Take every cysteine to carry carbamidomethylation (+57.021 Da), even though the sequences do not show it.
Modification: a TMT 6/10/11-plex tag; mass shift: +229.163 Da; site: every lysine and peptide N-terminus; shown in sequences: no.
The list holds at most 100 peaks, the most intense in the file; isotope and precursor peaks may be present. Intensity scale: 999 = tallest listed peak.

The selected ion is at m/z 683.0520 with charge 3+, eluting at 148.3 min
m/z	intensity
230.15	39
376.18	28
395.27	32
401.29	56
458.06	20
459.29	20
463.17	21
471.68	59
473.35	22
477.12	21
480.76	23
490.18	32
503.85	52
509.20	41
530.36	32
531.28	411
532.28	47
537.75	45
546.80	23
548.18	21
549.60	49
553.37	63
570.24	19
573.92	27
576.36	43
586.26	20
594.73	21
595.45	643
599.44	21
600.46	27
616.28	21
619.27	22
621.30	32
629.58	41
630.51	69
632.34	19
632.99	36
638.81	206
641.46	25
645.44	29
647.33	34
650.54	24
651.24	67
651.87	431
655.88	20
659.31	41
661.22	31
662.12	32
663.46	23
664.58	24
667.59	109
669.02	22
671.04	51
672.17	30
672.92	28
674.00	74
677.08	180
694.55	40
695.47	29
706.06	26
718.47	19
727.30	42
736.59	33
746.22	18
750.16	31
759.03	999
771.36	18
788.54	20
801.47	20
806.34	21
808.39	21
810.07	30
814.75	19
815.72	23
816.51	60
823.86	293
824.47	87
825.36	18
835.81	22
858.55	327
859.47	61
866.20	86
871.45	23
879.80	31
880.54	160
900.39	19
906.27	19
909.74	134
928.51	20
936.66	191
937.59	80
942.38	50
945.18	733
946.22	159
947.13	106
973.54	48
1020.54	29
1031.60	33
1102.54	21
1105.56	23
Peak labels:
y3 +LLR: 401.29
y4 +E: 530.36
y7 +SIQ: 858.55
y8 +D: 973.54
y9 +E: 1102.54
y11 2+ +GK: 759.03
y13 2+ +VD: 866.20
b3 +SVD: 531.28
b7 2+: 595.45
b8 2+ +S: 638.81
b11 2+ +IQE: 823.86
b12 2+ +L: 880.54
precursor-H2O 3+: 677.08
b3 13C: 532.28
y7 13C: 859.47
Leading candidate: SVDGKEDSIQELLR, probability 99%
Elemental formula: C82[13C]8H153N21[15N]2O30 | Monoisotopic mass: 2046.1363 Da | Matched intensity: 45% | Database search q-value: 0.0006 | Neutral mass: 2046.134 Da

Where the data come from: The specimen is from Rattus norvegicus. Proteolysis: trypsin. Spectra were recorded on Orbitrap Fusion Lumos using CID fragmentation. The fragment scans are low resolution (about ±0.5 m/z).